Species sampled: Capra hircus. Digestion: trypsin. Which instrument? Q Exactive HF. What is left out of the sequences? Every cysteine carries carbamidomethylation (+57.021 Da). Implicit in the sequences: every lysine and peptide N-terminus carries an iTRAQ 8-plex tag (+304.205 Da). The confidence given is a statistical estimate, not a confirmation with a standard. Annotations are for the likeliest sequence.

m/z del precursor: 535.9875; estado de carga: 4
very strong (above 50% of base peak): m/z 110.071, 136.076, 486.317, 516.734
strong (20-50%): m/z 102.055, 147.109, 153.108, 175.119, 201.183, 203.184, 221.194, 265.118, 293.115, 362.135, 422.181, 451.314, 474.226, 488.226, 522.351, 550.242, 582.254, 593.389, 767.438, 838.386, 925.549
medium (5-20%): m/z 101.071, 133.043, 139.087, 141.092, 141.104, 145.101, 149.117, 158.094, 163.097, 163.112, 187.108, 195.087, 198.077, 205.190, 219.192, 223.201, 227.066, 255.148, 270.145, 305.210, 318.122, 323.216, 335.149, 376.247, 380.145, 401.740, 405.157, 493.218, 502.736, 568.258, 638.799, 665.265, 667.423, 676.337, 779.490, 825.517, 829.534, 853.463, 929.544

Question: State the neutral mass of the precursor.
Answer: By the relation M = (m/z − 1.00728) × 4, M is 2139.921 Da.

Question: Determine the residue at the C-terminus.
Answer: Residue: arginine (R).

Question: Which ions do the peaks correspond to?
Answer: 175.119 = y1, 335.149 = y2, 422.181 = y3, 493.218 = y4, 550.242 = y5, 665.265 = y6, 376.247 = b1, 838.386 = b5, 488.226 = b6++, 516.734 = b7++, 582.254 = b8++, 638.799 = b9++, 158.094 = y1-NH3, 318.122 = y2-NH3, 405.157 = y3-NH3, 102.055 = E immonium, 110.071 = H immonium, 133.043 = C(cam) immonium, 305.210 = cleaved tag

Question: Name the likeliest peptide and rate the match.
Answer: ACACAHGMLAEDGASCR (0.99)

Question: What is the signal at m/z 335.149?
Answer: The m/z 335.149 peak is y2, meaning the last 2 residues (CR), charge 1+.

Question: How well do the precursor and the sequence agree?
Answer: The error is -0.8 ppm relative to the theoretical m/z of 535.9879.

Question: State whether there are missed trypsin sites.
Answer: No.